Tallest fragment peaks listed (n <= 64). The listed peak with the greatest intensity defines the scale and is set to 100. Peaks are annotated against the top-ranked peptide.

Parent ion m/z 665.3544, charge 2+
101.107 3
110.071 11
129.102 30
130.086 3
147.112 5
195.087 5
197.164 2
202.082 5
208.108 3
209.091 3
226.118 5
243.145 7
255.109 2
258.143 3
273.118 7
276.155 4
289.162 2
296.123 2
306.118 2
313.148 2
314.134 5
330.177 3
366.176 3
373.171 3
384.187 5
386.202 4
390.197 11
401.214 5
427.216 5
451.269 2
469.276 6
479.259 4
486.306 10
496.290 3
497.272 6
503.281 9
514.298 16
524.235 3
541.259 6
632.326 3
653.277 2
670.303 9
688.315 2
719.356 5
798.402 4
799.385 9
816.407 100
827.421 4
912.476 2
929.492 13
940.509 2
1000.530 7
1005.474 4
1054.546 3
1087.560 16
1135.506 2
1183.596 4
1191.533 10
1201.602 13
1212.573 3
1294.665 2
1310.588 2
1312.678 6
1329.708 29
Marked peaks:
mz,ion
147.112,y1
276.155,y2
390.197,y3
503.281,y4
632.326,y5
719.356,y6
816.407,y7
929.492,y8
1000.530,y9
1087.560,y10
1201.602,y11
243.145,b2
330.177,b3
401.214,b4
514.298,b5
827.421,b8
940.509,b9
1054.546,b10
1183.596,b11
129.102,y1-H2O
130.086,y1-NH3
258.143,y2-H2O
373.171,y3-NH3
798.402,y7-H2O
799.385,y7-NH3
226.118,b2-NH3
313.148,b3-NH3
384.187,b4-NH3
496.290,b5-H2O
497.272,b5-NH3
101.107,a1
486.306,a5
202.082,internal-NS
255.109,internal-NSA-H2O
273.118,internal-NSA
296.123,internal-PSE-H2O
314.134,internal-PSE
386.202,internal-NSAI
427.216,internal-IPSE
541.259,internal-PSELN
670.303,internal-PSELNE
Candidate: KNSAIPSELNEK
How sure: firm, 99%
Modifications: none | Molecular formula: C56H96N16O21 | Calculated mass: 1328.6936 Da | Share of listed intensity explained: 76% | Cleavages seen: 11 of 11 | Precursor neutral mass: 1328.694 Da | Order not fixed by the main ion series: none

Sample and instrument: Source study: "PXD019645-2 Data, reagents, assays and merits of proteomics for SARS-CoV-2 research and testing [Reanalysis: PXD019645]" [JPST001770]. Protease used: trypsin. Instrument of acquisition: Orbitrap Fusion Lumos.